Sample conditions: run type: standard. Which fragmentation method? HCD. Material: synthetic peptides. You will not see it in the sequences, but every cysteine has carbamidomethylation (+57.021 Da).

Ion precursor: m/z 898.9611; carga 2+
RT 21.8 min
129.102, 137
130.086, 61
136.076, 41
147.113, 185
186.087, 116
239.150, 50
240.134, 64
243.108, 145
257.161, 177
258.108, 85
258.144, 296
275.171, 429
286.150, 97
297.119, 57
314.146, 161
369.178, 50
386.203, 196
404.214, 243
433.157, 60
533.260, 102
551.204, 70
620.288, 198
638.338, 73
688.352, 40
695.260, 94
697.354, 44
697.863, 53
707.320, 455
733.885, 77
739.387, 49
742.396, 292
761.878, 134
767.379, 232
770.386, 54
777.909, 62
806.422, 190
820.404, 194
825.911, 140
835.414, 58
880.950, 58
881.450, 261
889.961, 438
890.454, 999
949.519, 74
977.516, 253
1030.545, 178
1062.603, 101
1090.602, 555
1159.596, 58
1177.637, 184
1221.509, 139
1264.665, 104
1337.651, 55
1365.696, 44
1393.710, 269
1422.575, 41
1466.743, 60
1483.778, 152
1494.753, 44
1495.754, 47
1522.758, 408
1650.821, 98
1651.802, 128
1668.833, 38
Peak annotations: 129.102 y1-H2O; 130.086 y1-NH3; 147.113 y1; 186.087 b2; 240.134 APA internal; 243.108 b3; 257.161 y2-H2O; 258.108 EQ internal; 258.144 y2-NH3; 275.171 y2; 286.150 a4; 297.119 b4-NH3; 314.146 b4; 386.203 y3-H2O; 404.214 y3; 433.157 SSEE internal; 533.260 y4; 620.288 y5; 638.338 b7; 688.352 b14-H2O 2+; 697.354 b14 2+; 707.320 y6; 733.885 y13-NH3 2+; 739.387 a8; 742.396 y13 2+; 761.878 b15 2+; 767.379 b8; 777.909 y14 2+; 806.422 y15 2+; 820.404 y7; 825.911 b16 2+; 889.961 p-H2O 2+; 890.454 p-NH3 2+; 949.519 a10; 977.516 b10; 1030.545 y9; 1062.603 a11; 1090.602 b11; 1159.596 y10; 1177.637 b12; 1264.665 b13; 1393.710 b14; 1466.743 y13-NH3; 1483.778 y13; 1494.753 a15; 1495.754 a15 isotope; 1522.758 b15; 1650.821 b16
Candidate: GQGAPAREPIISSEEQK
Estimated probability: 99%
Mods: none
Molecular formula: C75H125N23O28
Theoretical neutral mass: 1795.9064 Da
Share of listed intensity explained: 88%
Bonds covered: 12 of 16
Precursor neutral mass: 1795.908 Da